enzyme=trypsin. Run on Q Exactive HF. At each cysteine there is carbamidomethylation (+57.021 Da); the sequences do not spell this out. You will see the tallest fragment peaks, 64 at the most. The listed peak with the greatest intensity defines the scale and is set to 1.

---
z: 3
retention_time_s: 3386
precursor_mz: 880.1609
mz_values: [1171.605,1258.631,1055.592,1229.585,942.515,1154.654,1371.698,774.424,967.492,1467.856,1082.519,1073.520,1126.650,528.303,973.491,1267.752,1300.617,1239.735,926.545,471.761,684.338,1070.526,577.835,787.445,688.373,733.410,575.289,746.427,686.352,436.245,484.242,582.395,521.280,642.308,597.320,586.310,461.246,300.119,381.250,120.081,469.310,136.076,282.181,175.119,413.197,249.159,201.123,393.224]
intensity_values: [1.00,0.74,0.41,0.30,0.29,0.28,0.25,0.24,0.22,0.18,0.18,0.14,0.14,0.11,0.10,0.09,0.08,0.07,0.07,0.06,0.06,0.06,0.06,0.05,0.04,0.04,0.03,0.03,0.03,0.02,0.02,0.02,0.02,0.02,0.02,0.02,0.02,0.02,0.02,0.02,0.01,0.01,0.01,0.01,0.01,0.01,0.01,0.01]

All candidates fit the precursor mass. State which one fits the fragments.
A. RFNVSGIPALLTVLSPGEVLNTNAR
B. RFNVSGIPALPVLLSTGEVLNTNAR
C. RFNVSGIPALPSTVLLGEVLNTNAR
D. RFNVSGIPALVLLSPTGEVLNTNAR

The answer is D, RFNVSGIPALVLLSPTGEVLNTNAR.

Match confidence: near certain, 99%
Matched peaks: y1 +R at 175.119; y4 +TNA at 461.246; y5 +N at 575.289; y6 +L at 688.373; y7 +V at 787.445; y9 +GE at 973.491; y11 +PT at 1171.605; y11^2+ at 586.310; y12 +S at 1258.631; y13 +L at 1371.698; y13^2+ at 686.352; b7 at 774.424; b8^2+ +P at 436.245; b9 +A at 942.515; b9^2+ at 471.761; b10 +L at 1055.592; b10^2+ at 528.303; b11 +V at 1154.654; b11^2+ at 577.835; b12 +L at 1267.752; b14 +LS at 1467.856; a7 at 746.427; int(LS) at 201.123; int(IPA) at 282.181; int(PALV) at 381.250; int(PTGEV) at 484.242; int(PTGEVL) at 597.320; F immonium at 120.081